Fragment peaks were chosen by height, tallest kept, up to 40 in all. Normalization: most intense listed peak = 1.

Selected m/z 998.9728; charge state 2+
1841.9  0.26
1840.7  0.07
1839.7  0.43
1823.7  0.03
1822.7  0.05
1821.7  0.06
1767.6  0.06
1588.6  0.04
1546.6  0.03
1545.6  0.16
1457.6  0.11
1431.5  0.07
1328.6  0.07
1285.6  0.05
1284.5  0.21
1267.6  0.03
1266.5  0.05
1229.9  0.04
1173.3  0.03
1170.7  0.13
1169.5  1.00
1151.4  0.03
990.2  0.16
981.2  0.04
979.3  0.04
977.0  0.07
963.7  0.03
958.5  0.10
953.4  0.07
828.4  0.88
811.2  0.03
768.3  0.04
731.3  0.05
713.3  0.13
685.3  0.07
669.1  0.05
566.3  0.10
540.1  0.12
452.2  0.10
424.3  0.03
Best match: [TMTpro]-FNFN[Deamidated]GDTQVEMSFR (prob. 0.99)
Calculated mass: 1995.9321 Da; Bonds covered: 8 of 13; Source protein: Sorbin and SH3 domain-containing protein 1 (SORBS1, Q9BX66); Position in protein: 876-889; Taxon: Homo sapiens; Precursor neutral mass: 1995.931 Da; Order taken from the database: G5-Q8, S12-R14
Matched peaks: 540.1 y4 | 669.1 y5 +E | 768.3 y6 +V | 1169.5 y10 | 1284.5 y11 +N[Deamidated] | 1431.5 y12 +F | 1545.6 y13 +N | 452.2 b1 +[TMTpro]-F | 566.3 b2 +N | 713.3 b3 +F | 828.4 b4 +N[Deamidated] | 1328.6 b9 | 1457.6 b10 +E | 1588.6 b11 +M | 979.3 y8-H2O | 1151.4 y10-H2O | 1266.5 y11-H2O | 811.2 b4-NH3 | 424.3 a1 | 685.3 a3 | 1267.6 y11-H2O isotope | 1285.6 y11 isotope | 1546.6 y13 isotope

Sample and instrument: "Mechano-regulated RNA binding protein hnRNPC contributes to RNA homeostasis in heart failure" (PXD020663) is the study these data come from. The specimen is from Homo sapiens. Protein cleavage by trypsin. MS2 spectra: CID, acquired on Orbitrap Fusion Lumos. Fragment masses are of low resolution, good to about 0.5 m/z.